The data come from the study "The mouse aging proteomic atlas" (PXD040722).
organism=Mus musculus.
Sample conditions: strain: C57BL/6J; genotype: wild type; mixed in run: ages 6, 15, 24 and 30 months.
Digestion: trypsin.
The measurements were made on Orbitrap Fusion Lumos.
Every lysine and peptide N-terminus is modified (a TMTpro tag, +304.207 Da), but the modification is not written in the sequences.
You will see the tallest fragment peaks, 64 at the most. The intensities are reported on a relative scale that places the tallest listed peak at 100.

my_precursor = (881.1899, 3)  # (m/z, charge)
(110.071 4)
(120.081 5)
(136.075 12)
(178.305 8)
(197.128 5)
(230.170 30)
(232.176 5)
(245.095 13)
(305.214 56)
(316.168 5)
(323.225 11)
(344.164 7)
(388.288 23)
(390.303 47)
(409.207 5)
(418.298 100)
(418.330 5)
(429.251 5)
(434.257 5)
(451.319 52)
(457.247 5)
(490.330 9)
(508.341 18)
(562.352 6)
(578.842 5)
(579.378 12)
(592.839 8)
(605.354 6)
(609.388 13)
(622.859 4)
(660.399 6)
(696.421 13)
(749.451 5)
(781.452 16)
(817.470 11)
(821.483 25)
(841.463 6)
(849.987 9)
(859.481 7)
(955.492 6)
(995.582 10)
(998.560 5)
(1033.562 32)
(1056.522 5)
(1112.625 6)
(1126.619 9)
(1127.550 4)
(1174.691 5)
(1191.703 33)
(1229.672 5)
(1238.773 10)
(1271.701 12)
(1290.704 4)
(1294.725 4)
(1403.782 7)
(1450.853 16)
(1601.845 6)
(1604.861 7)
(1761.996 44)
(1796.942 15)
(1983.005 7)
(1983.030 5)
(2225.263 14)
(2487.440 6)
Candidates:
1) IPFSGKPDPVITW[+15.9949]QK, 90%
Modified residues: oxidation on W13; Elemental formula: C106[13C]21H200N22[15N]6O31; Theoretical neutral mass: 2640.5461 Da; Bonds covered: 8 of 14; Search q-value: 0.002; Protein: Titin (Ttn, A2ASS6); Observed mass: 2640.548 Da
Peak assignments: 120.081 [Imm-F], 305.214 [intact tag], 390.303 [a1+], 409.207 [internal PDPV], 418.298 [b1+], 451.319 [y1+], 562.352 [y2-NH3+], 579.378 [y2+], 749.451 [b4+], 781.452 [y3+], 821.483 [internal PFSGK], 995.582 [y5+], 1112.625 [y14++], 1191.703 [y7+], 1238.773 [b6+], 1403.782 [y9+], 1450.853 [b8+]